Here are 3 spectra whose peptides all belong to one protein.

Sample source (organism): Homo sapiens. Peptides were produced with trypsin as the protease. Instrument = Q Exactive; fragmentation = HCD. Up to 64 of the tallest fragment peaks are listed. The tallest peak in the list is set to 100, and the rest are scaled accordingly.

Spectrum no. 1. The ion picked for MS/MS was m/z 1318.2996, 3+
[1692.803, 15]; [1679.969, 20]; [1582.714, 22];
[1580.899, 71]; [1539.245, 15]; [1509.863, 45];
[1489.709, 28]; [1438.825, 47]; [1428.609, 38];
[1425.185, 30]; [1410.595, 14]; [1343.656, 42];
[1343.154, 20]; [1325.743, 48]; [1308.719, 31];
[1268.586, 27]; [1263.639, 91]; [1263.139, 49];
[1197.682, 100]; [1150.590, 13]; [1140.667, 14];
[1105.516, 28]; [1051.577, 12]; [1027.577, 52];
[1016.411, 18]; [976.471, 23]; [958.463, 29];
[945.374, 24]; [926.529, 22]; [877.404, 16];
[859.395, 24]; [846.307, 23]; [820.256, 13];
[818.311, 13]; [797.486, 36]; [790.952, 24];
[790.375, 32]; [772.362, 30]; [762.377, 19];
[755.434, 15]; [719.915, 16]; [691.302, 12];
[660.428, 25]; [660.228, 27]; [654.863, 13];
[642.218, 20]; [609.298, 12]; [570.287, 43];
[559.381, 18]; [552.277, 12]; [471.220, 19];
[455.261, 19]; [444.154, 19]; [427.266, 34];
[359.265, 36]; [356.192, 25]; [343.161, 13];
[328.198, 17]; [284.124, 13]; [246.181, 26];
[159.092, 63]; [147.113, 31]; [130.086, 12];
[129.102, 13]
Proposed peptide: VGAGGLDGYSVEYC(+57.02)PEGC(+57.02)SEWVAALQGLTEHTSILVK, probability 0.98
Peak labels:
- a2, 129.10
- y1-NH3, 130.09
- y1, 147.11
- W immonium, 159.09
- y2, 246.18
- PEG internal, 284.12
- GGLD internal, 343.16
- y3, 359.27
- a6, 427.27
- C(+57.02)PEG internal, 444.15
- b6, 455.26
- b7-H2O, 552.28
- y5, 559.38
- b7, 570.29
- b8-H2O, 609.30
- y12-NH3++, 654.86
- PEGC(+57.02)SE internal, 660.23
- y6, 660.43
- y13++, 719.92
- y14++, 755.43
- a9, 762.38
- b9-H2O, 772.36
- b9, 790.38
- y15++, 790.95
- y7, 797.49
- b10-H2O, 859.40
- b10, 877.40
- y8, 926.53
- b11-H2O, 958.46
- b11, 976.47
- y9, 1027.58
- b12, 1105.52
- y10, 1140.67
- y11, 1197.68
- y23++, 1263.14
- y23++ iso1, 1263.64
- b13, 1268.59
- y12-NH3, 1308.72
- y12, 1325.74
- y24++, 1343.15
- y24++ iso1, 1343.66
- b14-H2O, 1410.60
- b14, 1428.61
- y13, 1438.83
- y14, 1509.86
- y15, 1580.90
- y16, 1679.97

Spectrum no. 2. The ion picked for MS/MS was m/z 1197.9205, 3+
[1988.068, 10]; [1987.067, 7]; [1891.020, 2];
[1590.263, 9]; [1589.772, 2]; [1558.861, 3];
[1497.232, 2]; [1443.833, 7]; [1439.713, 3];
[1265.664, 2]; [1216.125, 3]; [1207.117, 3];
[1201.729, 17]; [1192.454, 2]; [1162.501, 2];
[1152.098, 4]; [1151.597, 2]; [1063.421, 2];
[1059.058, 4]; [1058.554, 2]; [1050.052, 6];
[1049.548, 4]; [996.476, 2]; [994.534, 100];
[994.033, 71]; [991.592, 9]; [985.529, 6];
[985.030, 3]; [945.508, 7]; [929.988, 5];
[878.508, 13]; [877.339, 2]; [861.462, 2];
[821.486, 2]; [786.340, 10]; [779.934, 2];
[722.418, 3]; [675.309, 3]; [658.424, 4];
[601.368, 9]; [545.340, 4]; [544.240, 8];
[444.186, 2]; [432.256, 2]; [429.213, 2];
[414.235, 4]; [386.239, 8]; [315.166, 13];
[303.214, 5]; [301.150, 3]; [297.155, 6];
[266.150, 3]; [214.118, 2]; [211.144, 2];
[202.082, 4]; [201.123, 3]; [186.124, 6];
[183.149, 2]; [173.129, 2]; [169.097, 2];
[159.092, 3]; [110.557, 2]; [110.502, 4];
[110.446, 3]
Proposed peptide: ISNVGEDSC(+57.02)TVQWEPPAYDGGQPILGYILERK, probability 0.99
Peak labels:
- W immonium, 159.09
- PA internal, 169.10
- a2, 173.13
- PI-CO internal, 183.15
- NV-CO internal, 186.12
- b2, 201.12
- SN internal, 202.08
- PI internal, 211.14
- NV internal, 214.12
- PPA internal, 266.15
- b3-H2O, 297.16
- SNV internal, 301.15
- y2, 303.21
- b3, 315.17
- a4, 386.24
- b4, 414.24
- PPAY internal, 429.21
- y3, 432.26
- QWE internal, 444.19
- PPAYD internal, 544.24
- y4, 545.34
- y10++, 601.37
- y5, 658.42
- y13++, 722.42
- y14++, 779.93
- y6, 821.49
- y15++, 861.46
- y7, 878.51
- y17++, 945.51
- y18-H2O++, 985.03
- y18-NH3++, 985.53
- y8, 991.59
- y18++, 994.03
- y18++ iso1, 994.53
- y19-H2O++, 1049.55
- y19-NH3++, 1050.05
- y19++, 1058.55
- y19++ iso1, 1059.06
- y20++, 1151.60
- y20++ iso1, 1152.10
- b11, 1162.50
- y10, 1201.73
- y21-NH3++, 1207.12
- y13, 1443.83
- y14, 1558.86
- y28++, 1589.77
- y18, 1987.07
- y18 iso1, 1988.07

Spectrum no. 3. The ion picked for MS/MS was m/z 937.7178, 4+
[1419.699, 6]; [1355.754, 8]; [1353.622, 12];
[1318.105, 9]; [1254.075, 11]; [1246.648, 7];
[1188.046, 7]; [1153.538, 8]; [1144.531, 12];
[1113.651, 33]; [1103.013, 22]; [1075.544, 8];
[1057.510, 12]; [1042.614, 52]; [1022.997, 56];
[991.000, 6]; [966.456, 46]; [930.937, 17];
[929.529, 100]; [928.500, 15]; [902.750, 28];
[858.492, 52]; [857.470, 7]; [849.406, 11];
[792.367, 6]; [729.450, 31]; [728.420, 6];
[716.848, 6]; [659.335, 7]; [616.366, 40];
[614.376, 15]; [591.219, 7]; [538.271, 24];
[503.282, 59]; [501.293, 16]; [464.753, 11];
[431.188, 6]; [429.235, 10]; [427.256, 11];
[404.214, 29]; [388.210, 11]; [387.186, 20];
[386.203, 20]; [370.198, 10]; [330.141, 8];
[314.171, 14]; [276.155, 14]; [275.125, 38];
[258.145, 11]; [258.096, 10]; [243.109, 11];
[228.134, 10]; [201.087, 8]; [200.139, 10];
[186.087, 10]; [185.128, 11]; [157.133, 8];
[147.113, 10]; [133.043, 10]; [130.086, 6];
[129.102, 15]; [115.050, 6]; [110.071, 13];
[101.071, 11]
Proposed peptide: HHLIINEAM(+15.99)LEDAGHYALC(+57.02)TSGGQALAELIVQEK, probability 0.99
Peak labels:
- Q immonium, 101.07
- H immonium, 110.07
- GG internal, 115.05
- y1-H2O, 129.10
- y1-NH3, 130.09
- C(cam) immonium, 133.04
- y1, 147.11
- AL-CO internal, 157.13
- AL internal, 185.13
- GQ internal, 186.09
- IN-CO internal, 200.14
- EA internal, 201.09
- IN internal, 228.13
- GGQ internal, 243.11
- y2-H2O, 258.15
- b2, 275.13
- y2, 276.16
- LAE internal, 314.17
- SGGQ internal, 330.14
- b3-H2O, 370.20
- y3-H2O, 386.20
- y3-NH3, 387.19
- b3, 388.21
- y3, 404.21
- LAEL internal, 427.26
- b7++, 429.24
- b8++, 464.75
- b4, 501.29
- y4, 503.28
- b9++, 538.27
- b5, 614.38
- y5, 616.37
- b11++, 659.34
- b12++, 716.85
- b6, 728.42
- y6, 729.45
- b15++, 849.41
- b7, 857.47
- y7, 858.49
- b25+++, 902.75
- b8, 928.50
- y8, 929.53
- b16++, 930.94
- b17++, 966.46
- b18++, 1023.00
- y9, 1042.61
- b9, 1075.54
- b19++, 1103.01
- y10, 1113.65
- b20-H2O++, 1144.53
- b20++, 1153.54
- b21-H2O++, 1188.05
- b23++, 1254.08
- b24++, 1318.11
- b25++, 1353.62
- y13, 1355.75

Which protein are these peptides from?
Myosin-binding protein C, cardiac-type (MYBPC3, Q14896).

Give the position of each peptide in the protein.
HHLIINEAMLEDAGHYALCTSGGQALAELIVQEK (510-543), ISNVGEDSCTVQWEPPAYDGGQPILGYILERK (780-811), VGAGGLDGYSVEYCPEGCSEWVAALQGLTEHTSILVK (896-932).

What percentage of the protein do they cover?
8%, that is 103 of 1274 residues.